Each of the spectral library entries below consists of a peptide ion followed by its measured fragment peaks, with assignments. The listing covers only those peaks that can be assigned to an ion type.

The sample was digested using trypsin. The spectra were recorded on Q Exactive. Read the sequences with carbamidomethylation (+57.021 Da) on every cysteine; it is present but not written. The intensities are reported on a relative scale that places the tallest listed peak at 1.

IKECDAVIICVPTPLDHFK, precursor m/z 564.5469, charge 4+
• 102.056 = 0.13 imm E
• 110.072 = 0.36 imm H
• 120.081 = 1.00 imm F
• 129.103 = 0.52 y1-H2O
• 130.086 = 0.20 y1-NH3
• 133.043 = 0.25 imm C(cam)
• 147.113 = 0.28 y1
• 171.114 = 0.25 AV internal
• 199.108 = 0.16 PT internal
• 199.180 = 0.33 II-CO internal
• 227.176 = 0.08 II internal
• 274.122 = 0.30 IC internal
• 285.135 = 0.17 HF internal
• 347.102 = 0.10 CDA internal
• 431.239 = 0.24 y3
• 463.228 = 0.13 PLDH internal
• 546.267 = 0.10 y4
• 646.286 = 0.09 b5
• 717.322 = 0.13 b6
• 756.408 = 0.71 y6
• 816.394 = 0.43 b7
• 929.479 = 0.11 b8
• 936.490 = 0.08 y8-H2O
• 954.506 = 0.61 y8
Probability: 0.99

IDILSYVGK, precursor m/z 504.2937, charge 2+
• 129.102 = 0.51 y1-H2O
• 130.086 = 0.39 y1-NH3
• 136.076 = 1.00 imm Y
• 147.113 = 0.38 y1
• 186.123 = 0.18 y2-H2O
• 201.123 = 0.78 a2
• 204.135 = 0.78 y2
• 223.108 = 0.14 SY-CO internal
• 229.119 = 0.92 b2
• 251.102 = 0.33 SY internal
• 303.203 = 0.65 y3
• 314.209 = 0.15 a3
• 342.202 = 0.18 b3
• 346.179 = 0.21 LSY-H2O internal
• 350.173 = 0.16 SYV internal
• 364.187 = 0.11 LSY internal
• 466.267 = 0.15 y4
• 553.299 = 0.53 y5
• 666.379 = 0.37 y6
• 894.495 = 0.22 y8
Probability: 0.99

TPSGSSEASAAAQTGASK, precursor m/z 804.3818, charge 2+
• 129.102 = 0.39 y1-H2O
• 130.086 = 0.09 y1-NH3
• 147.113 = 0.27 y1
• 157.097 = 0.15 PS-CO internal
• 159.076 = 0.14 AS internal
• 171.113 = 1.00 a2
• 185.093 = 0.29 PS internal
• 199.108 = 0.65 b2
• 212.103 = 0.09 QT-H2O internal
• 216.134 = 0.20 y2-H2O
• 224.102 = 0.18 PSG-H2O internal
• 230.113 = 0.17 QT internal
• 234.145 = 0.52 y2
• 242.114 = 0.21 PSG internal
• 268.128 = 0.12 b3-H2O
• 286.139 = 0.14 b3
• 301.150 = 0.28 AQT internal
• 325.150 = 0.14 b4-H2O
• 329.147 = 0.26 PSGS internal
• 362.203 = 0.49 y4
• 412.183 = 0.14 b5-H2O
• 430.198 = 0.08 b5
• 463.251 = 0.77 y5
• 574.286 = 0.23 y6-NH3
• 591.307 = 0.30 y6
• 662.345 = 0.51 y7
• 733.389 = 0.30 y8
• 891.453 = 0.70 y10
• 962.484 = 0.49 y11
• 1091.519 = 0.21 y12
• 1178.557 = 0.33 y13
• 1265.606 = 0.10 y14
• 1322.607 = 0.19 y15
• 1409.636 = 0.48 y16
Probability: 0.99